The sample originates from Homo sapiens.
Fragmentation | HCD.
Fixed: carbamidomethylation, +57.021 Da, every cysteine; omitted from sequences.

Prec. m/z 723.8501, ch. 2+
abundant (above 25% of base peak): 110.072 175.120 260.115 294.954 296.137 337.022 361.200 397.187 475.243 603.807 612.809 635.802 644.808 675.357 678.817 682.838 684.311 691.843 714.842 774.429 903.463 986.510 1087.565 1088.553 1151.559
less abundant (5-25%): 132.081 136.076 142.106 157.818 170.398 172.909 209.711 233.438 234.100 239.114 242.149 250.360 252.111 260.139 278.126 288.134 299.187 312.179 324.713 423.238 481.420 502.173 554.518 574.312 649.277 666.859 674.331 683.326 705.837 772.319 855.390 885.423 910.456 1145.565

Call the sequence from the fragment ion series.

Neutral mass 1445.686 Da (precursor m/z 723.8501, 2+).

Here is the y series, read from the C-terminus and starting from water plus a proton (19.018):
y1 175.120: +156.102 = R
y2 312.179: +137.059 = H
y3 475.243: +163.064 = Y
y4 574.312: +99.069 = V
y5 675.357: +101.045 = T
y6 774.429: +99.072 = V
y7 903.463: +129.034 = E
y9 1151.559: +248.096 = a gap that fits M(+15.99) + T (order open)
MH+ - last y ion: 295.13 = an unread stretch

b ladder, read from the N-terminal end, beginning with a proton (1.007):
b? 296.137: +295.130 = an unread stretch
b? 397.187: +101.050 = T

Joining the ladders at b 397.187 and y 903.463: 147.05 = M(+15.99)

The steps fix <295.130>TM[+15.9949]EVTVYHR, where a mass stands for residues that they leave open.

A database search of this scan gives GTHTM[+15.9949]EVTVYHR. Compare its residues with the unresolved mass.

295.130 = GTH (calculated 295.128)
Peptide mass: 1445.672 Da (calculated).

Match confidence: 99%
Assignments: [(110.072, "imm H"), (136.076, "imm Y"), (175.120, "y1"), (239.114, "internal-TH"), (278.126, "b3-H2O"), (296.137, "b3"), (312.179, "y2"), (397.187, "b4"), (475.243, "y3"), (574.312, "y4"), (612.809, "y10-CH4SO^2"), (635.802, "y10-H2O^2"), (644.808, "y10^2"), (675.357, "y5"), (691.843, "precursor-CH4SO^2"), (714.842, "precursor-H2O^2"), (774.429, "y6"), (903.463, "y7"), (986.510, "y8-CH4SO"), (1087.565, "y9-CH4SO"), (1151.559, "y9")]